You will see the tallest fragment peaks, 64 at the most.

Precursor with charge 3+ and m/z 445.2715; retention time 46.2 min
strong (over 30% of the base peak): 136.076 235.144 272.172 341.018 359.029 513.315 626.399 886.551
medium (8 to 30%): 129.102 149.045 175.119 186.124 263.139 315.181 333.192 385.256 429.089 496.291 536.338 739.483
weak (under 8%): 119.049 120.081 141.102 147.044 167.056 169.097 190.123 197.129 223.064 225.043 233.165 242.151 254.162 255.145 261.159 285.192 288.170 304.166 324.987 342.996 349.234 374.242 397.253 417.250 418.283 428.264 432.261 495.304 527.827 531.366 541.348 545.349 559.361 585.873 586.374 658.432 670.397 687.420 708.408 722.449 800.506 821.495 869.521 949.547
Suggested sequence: YVGKFLLQIPR (very strong)
Mods: none; Chemical formula: C65H104N16O14; Protein's organism: Homo sapiens
Labelled peaks: [(235.144, "a2"), (136.076, "Imm-Y"), (513.315, "y4"), (886.551, "y7"), (272.172, "y2"), (626.399, "y5"), (739.483, "y6"), (385.256, "y3"), (186.124, "int. GK"), (263.139, "b2"), (536.338, "y9^2+"), (333.192, "int. GKF"), (496.291, "y4-17"), (175.119, "y1"), (708.408, "b6"), (495.304, "y4-18"), (255.145, "y2-17"), (586.374, "y10^2+ isotope"), (261.159, "int. FL"), (585.873, "y10^2+"), (432.261, "int. VGKF"), (120.081, "Imm-F"), (233.165, "int. FL-28"), (821.495, "b7"), (285.192, "int. VGK"), (242.151, "int. LQ"), (869.521, "y7-17"), (374.242, "int. FLL"), (722.449, "y6-17"), (254.162, "y2-18"), (527.827, "y9-17^2+"), (949.547, "b8")]

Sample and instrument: The sample was obtained from Homo sapiens. Digestion: trypsin. Ions fragmented via HCD.